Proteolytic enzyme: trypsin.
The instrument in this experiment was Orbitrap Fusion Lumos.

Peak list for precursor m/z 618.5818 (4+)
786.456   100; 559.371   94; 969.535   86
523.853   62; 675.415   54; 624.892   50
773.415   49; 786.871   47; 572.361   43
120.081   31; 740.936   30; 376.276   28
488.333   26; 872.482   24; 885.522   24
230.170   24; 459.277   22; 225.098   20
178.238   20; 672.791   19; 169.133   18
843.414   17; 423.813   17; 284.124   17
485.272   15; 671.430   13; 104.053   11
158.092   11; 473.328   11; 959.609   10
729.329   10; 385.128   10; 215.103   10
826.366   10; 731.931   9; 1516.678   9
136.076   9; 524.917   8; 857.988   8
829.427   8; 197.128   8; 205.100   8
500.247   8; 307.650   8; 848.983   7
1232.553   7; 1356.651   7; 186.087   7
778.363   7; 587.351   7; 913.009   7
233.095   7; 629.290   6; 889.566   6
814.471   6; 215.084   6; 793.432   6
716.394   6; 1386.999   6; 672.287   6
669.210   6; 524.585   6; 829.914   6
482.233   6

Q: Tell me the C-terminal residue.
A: K, that is, lysine.

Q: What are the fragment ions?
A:
376.276: y1
423.813: y3²⁺
488.333: y4²⁺
523.853: y5²⁺
559.371: y6²⁺
624.892: y7²⁺
675.415: y8²⁺
740.936: y9²⁺
814.471: y10²⁺
857.988: y11²⁺
186.087: b2
500.247: b5
629.290: b6
731.931: y9-H2O²⁺
848.983: y11-H2O²⁺
913.009: y12-H2O²⁺
482.233: b5-H2O
826.366: b8-H2O
158.092: a2
671.430: internal AEIK(+229.16)
104.053: immonium M
120.081: immonium F
230.170: whole tag

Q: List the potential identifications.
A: NATNVEQSFMTMAAEIK(+229.16)K(+229.16)
Est. probability: 99%

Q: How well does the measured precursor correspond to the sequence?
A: Calc. m/z 618.5814, error +0.6 ppm.